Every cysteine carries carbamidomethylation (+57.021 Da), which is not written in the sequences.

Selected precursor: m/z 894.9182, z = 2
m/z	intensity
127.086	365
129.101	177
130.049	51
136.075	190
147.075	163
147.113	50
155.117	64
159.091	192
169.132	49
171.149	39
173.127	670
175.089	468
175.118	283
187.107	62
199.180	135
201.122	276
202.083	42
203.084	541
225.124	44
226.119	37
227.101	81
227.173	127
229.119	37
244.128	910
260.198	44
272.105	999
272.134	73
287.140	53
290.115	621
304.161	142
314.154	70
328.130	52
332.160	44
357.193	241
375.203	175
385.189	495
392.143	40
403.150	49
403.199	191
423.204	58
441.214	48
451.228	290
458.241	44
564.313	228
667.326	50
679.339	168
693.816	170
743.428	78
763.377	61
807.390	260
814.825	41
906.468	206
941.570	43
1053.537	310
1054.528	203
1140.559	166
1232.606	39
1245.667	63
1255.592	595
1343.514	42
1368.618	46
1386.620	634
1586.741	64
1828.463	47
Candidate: AMSIMN[+0.9840]SFVQDIFER
P(correct): 99%
Modified residues: deamidation on N6 | Chemical formula: C78H121N19O25S2 | Share of listed intensity explained: 66% | Measured neutral mass: 1787.822 Da
What each peak is: 173.13 = internal SI-CO | 175.09 = a2 | 175.12 = y1 | 201.12 = internal SI | 203.08 = b2 | 229.12 = internal DI | 272.11 = b3-H2O | 290.12 = b3 | 304.16 = y2 | 314.15 = internal MSI-H2O | 332.16 = internal MSI | 375.20 = a4 | 385.19 = b4-H2O | 403.20 = b4 | 451.23 = y3 | 564.31 = y4 | 679.34 = y5 | 693.82 = y11²⁺ | 807.39 = y6 | 906.47 = y7 | 1053.54 = y8 | 1140.56 = y9 | 1255.59 = y10 | 1368.62 = y11-H2O | 1386.62 = y11 | 1586.74 = y13

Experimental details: The sample was taken from Trichoplax sp. H2. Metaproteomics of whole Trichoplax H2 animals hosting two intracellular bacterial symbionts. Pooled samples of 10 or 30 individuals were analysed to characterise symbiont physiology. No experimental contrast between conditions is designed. Recorded for this sample: material: whole animals. Digestion of the proteins employed trypsin. Acquisition: HCD on Q Exactive.